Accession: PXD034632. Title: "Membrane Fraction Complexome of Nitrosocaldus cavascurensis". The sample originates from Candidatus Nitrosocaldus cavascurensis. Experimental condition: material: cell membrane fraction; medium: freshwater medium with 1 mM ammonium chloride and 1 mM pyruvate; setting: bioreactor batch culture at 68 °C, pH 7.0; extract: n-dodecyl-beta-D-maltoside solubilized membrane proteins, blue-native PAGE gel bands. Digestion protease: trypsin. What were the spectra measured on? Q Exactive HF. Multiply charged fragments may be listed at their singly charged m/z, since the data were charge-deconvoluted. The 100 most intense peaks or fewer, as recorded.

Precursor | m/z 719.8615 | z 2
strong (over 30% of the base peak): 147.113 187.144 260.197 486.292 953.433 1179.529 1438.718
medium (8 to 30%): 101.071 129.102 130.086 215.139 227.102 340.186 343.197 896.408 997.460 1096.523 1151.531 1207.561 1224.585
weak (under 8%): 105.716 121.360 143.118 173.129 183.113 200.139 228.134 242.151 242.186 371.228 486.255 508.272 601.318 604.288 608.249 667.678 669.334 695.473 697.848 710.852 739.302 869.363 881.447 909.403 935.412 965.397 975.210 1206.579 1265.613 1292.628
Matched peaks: 101.07 [imm. Q], 129.10 [y1-H2O+], 130.09 [y1-NH3+], 147.11 [y1+], 187.14 [a2+], 200.14 [internal QV-CO], 215.14 [b2+], 227.10 [internal PE], 228.13 [internal QV], 242.15 [internal LQ], 242.19 [y2-H2O+], 260.20 [y2+], 340.19 [internal PEI], 343.20 [b3+], 371.23 [y3-H2O+], 486.29 [y4+], 604.29 [y10-NH3++], 669.33 [y11++], 710.85 [p-H2O++], 896.41 [y7+], 953.43 [b8+], 997.46 [y8+], 1096.52 [y9+], 1151.53 [a10+], 1179.53 [b10+], 1206.58 [y10-H2O+], 1207.56 [y10-NH3+], 1224.59 [y10+], 1438.72 [p+]
Plausible peptides:
#1 TLQVTSWDPEIK + a sodium ion in place of a proton (+21.982 Da) (site open) [90%]
Protein: Putative Surface associated S-layer protein (NCAV_0187, A0A2K5AP30)
Organism: Candidatus Nitrosocaldus